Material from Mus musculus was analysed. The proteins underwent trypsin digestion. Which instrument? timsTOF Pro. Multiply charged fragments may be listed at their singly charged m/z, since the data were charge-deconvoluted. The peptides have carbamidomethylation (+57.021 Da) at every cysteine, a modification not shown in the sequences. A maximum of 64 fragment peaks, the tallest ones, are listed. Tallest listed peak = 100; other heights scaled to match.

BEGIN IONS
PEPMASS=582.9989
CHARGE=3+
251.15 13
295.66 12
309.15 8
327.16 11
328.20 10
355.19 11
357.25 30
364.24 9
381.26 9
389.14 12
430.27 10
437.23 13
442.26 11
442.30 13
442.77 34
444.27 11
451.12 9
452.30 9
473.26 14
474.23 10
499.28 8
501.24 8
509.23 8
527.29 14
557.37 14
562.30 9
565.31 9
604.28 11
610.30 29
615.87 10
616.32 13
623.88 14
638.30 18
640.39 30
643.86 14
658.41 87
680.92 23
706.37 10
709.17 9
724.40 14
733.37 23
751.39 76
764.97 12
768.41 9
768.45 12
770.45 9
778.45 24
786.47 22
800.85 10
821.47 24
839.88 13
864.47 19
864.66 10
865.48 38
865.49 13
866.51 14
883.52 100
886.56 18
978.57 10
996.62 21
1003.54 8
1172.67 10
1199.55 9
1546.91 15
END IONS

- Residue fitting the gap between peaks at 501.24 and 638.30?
  The residue matching the gap of 137.06 is histidine (H), residue mass 137.06.

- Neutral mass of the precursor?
  Multiplying (m/z − 1.00728) by 3 gives a neutral mass of 1745.975 Da.

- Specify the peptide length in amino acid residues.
  15 amino acid residues.

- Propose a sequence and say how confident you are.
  {"SNWLHLIPQTLSPLK": 0.99}

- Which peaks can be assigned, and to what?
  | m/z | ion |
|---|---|
| 357.25 | y3 |
| 557.37 | y5 |
| 658.41 | y6 |
| 786.47 | y7 |
| 883.52 | y8 |
| 442.26 | y8++ |
| 996.62 | y9 |
| 623.88 | y11++ |
| 501.24 | b4 |
| 638.30 | b5 |
| 751.39 | b6 |
| 864.47 | b7 |
| 768.45 | y7-H2O |
| 866.51 | y8-NH3 |
| 821.47 | y14-H2O++ |
| 733.37 | b6-H2O |
| 610.30 | a5 |
| 437.23 | internal-WLH |

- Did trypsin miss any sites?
  No site was missed.